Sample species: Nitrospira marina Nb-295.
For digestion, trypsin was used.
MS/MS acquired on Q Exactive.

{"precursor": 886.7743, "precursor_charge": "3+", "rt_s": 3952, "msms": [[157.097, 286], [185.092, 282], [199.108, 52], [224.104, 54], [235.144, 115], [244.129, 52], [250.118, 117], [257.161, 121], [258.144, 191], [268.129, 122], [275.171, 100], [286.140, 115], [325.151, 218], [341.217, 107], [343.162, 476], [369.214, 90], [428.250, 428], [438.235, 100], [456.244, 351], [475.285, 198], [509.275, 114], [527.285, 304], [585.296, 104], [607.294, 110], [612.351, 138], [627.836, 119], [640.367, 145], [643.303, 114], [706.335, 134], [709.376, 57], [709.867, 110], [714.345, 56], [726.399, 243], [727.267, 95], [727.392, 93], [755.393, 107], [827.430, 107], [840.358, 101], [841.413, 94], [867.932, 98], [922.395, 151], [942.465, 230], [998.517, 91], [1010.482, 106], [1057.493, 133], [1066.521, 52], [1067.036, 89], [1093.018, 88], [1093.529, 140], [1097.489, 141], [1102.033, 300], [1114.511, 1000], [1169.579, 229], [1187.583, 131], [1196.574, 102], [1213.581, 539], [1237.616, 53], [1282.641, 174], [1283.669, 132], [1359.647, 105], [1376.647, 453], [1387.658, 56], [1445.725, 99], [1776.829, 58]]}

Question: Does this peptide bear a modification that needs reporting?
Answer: Nope.

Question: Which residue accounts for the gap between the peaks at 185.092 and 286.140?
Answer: The gap comes to 101.048. The residue that fits is threonine (T), residue mass 101.048.

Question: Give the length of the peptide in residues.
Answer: Length: 25 residues.

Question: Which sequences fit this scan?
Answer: SPTGIAVDKDGNIYVADTDNHSIQK
Match confidence: 0.99

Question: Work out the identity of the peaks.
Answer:
mz,ion
157.097,a2+
185.092,b2+
199.108,internal PT
244.129,internal DK
257.161,y2-H2O+
258.144,a3+
268.129,b3-H2O+
275.171,y2+
286.140,b3+
325.151,b4-H2O+
341.217,internal GIAV
343.162,b4+
369.214,internal PTGI
428.250,a5+
438.235,b5-H2O+
456.244,b5+
475.285,y4+
509.275,b6-H2O+
527.285,b6+
612.351,y5+
709.376,y6-NH3+
726.399,y6+
841.413,y7+
942.465,y8+
1057.493,y9+
1066.521,y19++
1093.018,y20-H2O++
1093.529,y20-NH3++
1102.033,y20++
1237.616,y23++